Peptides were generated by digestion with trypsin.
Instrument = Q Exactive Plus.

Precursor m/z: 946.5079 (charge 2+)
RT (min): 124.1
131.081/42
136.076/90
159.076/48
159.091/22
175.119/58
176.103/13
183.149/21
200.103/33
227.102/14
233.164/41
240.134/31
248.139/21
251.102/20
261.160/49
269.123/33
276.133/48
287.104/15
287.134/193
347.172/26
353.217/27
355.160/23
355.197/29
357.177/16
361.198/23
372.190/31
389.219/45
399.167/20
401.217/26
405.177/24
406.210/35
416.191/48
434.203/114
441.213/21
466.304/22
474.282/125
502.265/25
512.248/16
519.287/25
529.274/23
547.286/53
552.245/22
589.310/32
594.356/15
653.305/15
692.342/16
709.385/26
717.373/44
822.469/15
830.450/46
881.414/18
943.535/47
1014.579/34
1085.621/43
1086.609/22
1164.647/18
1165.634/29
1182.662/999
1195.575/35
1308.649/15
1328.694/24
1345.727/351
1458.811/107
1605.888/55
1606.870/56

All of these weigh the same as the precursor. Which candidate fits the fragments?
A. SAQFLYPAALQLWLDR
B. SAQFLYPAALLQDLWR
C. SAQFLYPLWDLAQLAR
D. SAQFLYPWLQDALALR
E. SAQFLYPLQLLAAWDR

Answer: B

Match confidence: 99%
Ions assigned:
mz,ion
175.119,y1
361.198,y2
474.282,y3
589.310,y4
717.373,y5
830.450,y6
943.535,y7
1014.579,y8
1182.662,y10
1345.727,y11
1458.811,y12
1605.888,y13
159.076,b2
287.134,b3
434.203,b4
547.286,b5
1164.647,y10-H2O
1165.634,y10-NH3
1328.694,y11-NH3
269.123,b3-H2O
416.191,b4-H2O
529.274,b5-H2O
692.342,b6-H2O
131.081,a2
406.210,a4
200.103,internal-AQ
233.164,internal-FL-CO
240.134,internal-PAA
248.139,internal-QF-CO
261.160,internal-FL
276.133,internal-QF
347.172,internal-AQF
353.217,internal-PAAL
357.177,internal-LQD
389.219,internal-QFL
466.304,internal-PAALL
136.076,imm. Y
159.091,imm. W